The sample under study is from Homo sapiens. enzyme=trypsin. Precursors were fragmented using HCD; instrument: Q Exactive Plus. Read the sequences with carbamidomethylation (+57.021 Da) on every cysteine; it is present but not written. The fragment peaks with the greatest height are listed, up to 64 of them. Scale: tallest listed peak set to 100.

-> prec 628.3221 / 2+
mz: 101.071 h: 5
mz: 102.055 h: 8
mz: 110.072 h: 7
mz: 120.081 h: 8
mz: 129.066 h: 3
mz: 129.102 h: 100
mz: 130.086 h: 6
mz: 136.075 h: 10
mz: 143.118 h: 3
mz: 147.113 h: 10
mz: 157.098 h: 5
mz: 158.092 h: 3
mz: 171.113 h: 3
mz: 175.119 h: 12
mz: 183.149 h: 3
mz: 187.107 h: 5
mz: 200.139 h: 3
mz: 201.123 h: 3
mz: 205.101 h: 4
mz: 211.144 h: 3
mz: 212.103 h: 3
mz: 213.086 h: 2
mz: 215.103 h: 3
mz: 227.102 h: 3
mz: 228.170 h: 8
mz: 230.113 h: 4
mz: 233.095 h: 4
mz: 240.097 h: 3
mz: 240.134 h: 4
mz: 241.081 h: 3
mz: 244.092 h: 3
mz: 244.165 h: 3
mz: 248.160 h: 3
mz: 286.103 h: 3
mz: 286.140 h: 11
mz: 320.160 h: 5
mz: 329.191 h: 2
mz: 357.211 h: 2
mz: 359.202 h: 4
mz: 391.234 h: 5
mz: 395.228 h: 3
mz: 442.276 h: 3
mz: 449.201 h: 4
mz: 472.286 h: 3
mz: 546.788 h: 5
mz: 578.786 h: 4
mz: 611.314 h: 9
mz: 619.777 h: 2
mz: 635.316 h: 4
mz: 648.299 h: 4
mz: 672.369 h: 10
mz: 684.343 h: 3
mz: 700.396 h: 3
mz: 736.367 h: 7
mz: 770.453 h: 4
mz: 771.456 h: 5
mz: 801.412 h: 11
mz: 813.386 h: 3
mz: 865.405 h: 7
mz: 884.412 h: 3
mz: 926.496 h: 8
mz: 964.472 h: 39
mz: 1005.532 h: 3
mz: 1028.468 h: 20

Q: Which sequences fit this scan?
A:
  VKYETELAM[Oxidation]R (confidence 0.99)

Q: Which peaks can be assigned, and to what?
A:
102.055 imm(E)
136.075 imm(Y)
158.092 y1-NH3
175.119 y1
211.144 b2-NH3
228.170 b2
329.191 y3-CH4SO
391.234 b3
442.276 y4-CH4SO
546.788 y9-CH4SO(2+)
578.786 y9(2+)
635.316 y5
672.369 y6-CH4SO
736.367 y6
801.412 y7-CH4SO
865.405 y7
964.472 y8-CH4SO
1028.468 y8

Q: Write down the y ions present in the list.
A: y1, y5, y6, y7, y8 and y9.